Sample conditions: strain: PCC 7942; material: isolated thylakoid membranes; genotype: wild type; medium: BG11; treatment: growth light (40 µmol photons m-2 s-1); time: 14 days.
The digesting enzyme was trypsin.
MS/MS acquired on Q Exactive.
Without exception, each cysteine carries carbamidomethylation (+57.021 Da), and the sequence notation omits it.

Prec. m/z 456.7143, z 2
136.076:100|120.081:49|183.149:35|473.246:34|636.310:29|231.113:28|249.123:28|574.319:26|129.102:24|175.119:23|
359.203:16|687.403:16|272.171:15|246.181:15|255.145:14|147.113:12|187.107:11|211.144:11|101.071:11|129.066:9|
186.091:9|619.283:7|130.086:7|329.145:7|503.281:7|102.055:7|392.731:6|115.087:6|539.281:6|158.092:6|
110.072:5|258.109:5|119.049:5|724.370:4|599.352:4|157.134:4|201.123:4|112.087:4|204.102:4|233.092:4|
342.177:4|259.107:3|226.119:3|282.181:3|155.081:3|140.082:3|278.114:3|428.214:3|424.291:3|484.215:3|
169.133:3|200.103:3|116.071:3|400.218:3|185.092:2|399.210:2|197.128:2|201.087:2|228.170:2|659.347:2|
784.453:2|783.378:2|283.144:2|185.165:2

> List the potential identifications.
EFYNSPR (prob. 0.99)

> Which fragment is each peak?
y1 (175.119), y2 (272.171), y3 (359.203), y4 (473.246), y5 (636.310), y6 (783.378), y1-NH3 (158.092), y2-NH3 (255.145), y3-NH3 (342.177), y5-NH3 (619.283), b2-H2O (259.107), a1 (102.055), a2 (249.123), int SP (185.092), int YN (278.114), R-NH3 immonium (112.087), F immonium (120.081), Y immonium (136.076)

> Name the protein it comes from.
Uncharacterized protein (SEA0040, Q8GIT2), residues 500 to 506; number of other genes with the same peptide: 1.

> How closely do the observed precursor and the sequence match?
Since the calculated m/z is 456.7141, the error works out to +0.3 ppm.

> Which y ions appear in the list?
y1, y2, y3, y4, y5 and y6.

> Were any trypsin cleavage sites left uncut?
No missed sites.